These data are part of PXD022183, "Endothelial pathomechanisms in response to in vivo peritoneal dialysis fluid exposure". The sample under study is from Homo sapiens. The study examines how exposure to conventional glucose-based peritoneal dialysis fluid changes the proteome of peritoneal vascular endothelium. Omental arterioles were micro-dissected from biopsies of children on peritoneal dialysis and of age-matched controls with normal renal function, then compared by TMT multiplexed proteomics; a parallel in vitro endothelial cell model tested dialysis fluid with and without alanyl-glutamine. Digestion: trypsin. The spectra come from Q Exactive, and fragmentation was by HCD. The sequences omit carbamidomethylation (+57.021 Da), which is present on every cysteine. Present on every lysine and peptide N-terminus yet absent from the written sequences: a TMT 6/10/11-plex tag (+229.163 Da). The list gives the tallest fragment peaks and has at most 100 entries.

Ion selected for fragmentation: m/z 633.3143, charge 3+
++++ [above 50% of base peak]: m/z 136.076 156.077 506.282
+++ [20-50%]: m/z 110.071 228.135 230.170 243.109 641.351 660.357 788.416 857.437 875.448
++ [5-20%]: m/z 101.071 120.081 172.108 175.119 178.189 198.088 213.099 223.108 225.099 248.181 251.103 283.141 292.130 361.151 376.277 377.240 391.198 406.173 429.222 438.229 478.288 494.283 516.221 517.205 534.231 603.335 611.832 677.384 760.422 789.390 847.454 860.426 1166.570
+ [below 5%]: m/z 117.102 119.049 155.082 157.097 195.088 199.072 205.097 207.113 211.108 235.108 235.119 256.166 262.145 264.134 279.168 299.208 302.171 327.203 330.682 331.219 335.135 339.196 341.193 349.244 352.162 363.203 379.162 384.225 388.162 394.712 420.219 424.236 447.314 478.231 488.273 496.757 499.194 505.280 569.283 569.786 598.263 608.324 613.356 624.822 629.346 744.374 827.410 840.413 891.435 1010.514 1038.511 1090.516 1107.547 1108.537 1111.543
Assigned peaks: y1 = 156.077; y2 = 243.109; y3 = 406.173; y4 = 534.231; y7 = 789.390; y8 = 860.426; b1 = 377.240; b2 = 506.282; b3 = 603.335; b4 = 660.357; b5 = 788.416; b6 = 875.448; b7 = 1038.511; b9 = 1166.570; y2-H2O = 225.099; y3-H2O = 388.162; y4-H2O = 516.221; y4-NH3 = 517.205; b2-H2O = 488.273; b6-H2O = 857.437; a1 = 349.244; a2 = 478.288; a5 = 760.422; a6 = 847.454; a7 = 1010.514; PG internal = 155.082; GV internal = 157.097; YA-CO internal = 207.113; SY-CO internal = 223.108; VQ internal = 228.135; YA internal = 235.108; SY internal = 251.103; GVV internal = 256.166; QY-CO internal = 264.134; PGQ internal = 283.141; QY internal = 292.130; VVQ internal = 327.203; QSY-H2O internal = 361.151; QSY internal = 379.162; GVVQ internal = 384.225; VQY internal = 391.198; VQYS internal = 478.231; immonium Q = 101.071; immonium H = 110.071; immonium F = 120.081; immonium Y = 136.076; tag ion = 230.170
Hits: {"FEPGQSYAGVVQYSH": "99%"}
PTMs: only the fixed ones
Mass error: +0.1 ppm
Bond coverage: 13 of 14
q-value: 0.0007
From protein: Collagen alpha-1(VI) chain (COL6A1, P12109)
Order not fixed by the main ion series: none